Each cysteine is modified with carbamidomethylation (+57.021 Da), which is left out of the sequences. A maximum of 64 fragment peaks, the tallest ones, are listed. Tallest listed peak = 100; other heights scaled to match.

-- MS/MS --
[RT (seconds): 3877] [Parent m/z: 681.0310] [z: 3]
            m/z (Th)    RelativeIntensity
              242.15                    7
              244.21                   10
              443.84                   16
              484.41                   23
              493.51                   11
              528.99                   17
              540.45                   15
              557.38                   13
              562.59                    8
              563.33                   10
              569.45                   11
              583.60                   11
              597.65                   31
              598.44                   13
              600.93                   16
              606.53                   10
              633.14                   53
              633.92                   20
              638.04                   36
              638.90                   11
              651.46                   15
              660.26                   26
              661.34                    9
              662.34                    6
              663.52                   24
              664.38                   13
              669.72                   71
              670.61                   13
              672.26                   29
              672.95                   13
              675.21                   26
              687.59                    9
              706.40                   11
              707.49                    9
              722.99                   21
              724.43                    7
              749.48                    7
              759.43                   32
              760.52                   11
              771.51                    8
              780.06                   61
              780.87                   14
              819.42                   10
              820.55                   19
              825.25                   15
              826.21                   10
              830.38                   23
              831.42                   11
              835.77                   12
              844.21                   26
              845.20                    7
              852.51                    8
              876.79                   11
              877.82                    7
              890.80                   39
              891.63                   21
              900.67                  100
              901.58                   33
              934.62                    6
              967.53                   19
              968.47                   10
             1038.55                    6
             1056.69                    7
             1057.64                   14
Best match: QILQNAVHVAHAVGNNMPK
Probability correct: 99%
Formula: C88H145N29O25S
Monoisotopic mass: 2040.0687 Da
Precursor mass error: +1.2 ppm
Cleavages seen: 12 of 18
Measured neutral mass: 2040.071 Da
Residues the ladder does not order: Q1-I2, H8-V9, G14-M17, P18-K19
Fragment matches: 900.67 y17(2+) | 780.06 y15(2+) | 638.04 y12(2+) | 759.43 y7 | 597.65 b11-H2O(2+) or b5 | 660.26 y6 | 844.21 y16(2+) | 675.21 precursor-H2O(3+) | 484.41 y9(2+) | 830.38 y8 | 722.99 y14(2+) | 967.53 y9 | 528.99 b10-H2O(2+) | 600.93 y17(3+) | 651.46 b6-NH3 | 760.52 y7 iso1 | 569.45 y11(2+) or a5 | 493.51 b9-H2O(2+) | 831.42 y8 iso1 | 563.33 y16(3+) | 968.47 y9 iso1 | 606.53 b11(2+) | 244.21 y2 | 661.34 y6 iso1 | 687.59 y13(2+) | 1056.69 b10-H2O | 749.48 b7-H2O | 242.15 b2 | 1038.55 y10

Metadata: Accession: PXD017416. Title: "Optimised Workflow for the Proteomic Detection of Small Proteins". Taxon: Bacillus subtilis subsp. subtilis str. 168. The sample was digested using trypsin. Frag. method: CID. Fragment masses are of low resolution, good to about 0.5 m/z.